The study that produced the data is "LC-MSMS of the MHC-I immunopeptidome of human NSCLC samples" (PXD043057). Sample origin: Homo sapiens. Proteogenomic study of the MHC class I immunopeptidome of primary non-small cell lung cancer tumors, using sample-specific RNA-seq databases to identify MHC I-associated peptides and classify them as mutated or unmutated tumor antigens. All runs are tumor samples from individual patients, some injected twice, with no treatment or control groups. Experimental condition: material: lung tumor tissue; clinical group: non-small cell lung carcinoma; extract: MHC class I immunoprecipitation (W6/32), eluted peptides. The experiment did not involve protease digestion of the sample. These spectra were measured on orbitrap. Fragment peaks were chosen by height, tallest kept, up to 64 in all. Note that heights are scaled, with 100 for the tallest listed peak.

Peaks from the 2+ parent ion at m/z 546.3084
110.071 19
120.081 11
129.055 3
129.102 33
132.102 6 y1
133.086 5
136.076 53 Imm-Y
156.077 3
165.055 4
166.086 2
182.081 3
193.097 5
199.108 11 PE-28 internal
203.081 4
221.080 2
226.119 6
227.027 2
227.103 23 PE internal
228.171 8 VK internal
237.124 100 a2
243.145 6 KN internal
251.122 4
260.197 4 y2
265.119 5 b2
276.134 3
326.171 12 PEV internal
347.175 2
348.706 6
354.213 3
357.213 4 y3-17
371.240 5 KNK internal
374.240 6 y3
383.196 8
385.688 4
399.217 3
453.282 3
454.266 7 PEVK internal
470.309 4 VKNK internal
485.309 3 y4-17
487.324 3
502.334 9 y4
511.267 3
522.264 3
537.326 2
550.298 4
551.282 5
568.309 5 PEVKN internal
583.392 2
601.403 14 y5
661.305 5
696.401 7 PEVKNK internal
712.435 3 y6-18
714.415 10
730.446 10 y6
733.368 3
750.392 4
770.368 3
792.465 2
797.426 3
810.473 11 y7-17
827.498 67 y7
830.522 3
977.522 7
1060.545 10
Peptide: TYPEVKNKL, probability 0.99
Formula: C50H82N12O15; Calculated monoisotopic mass: 1090.6023 Da; Precursor error: -0.0 ppm; Share of listed intensity explained: 64%; Bonds covered: 7 of 8; Residues the ladder does not order: T1-Y2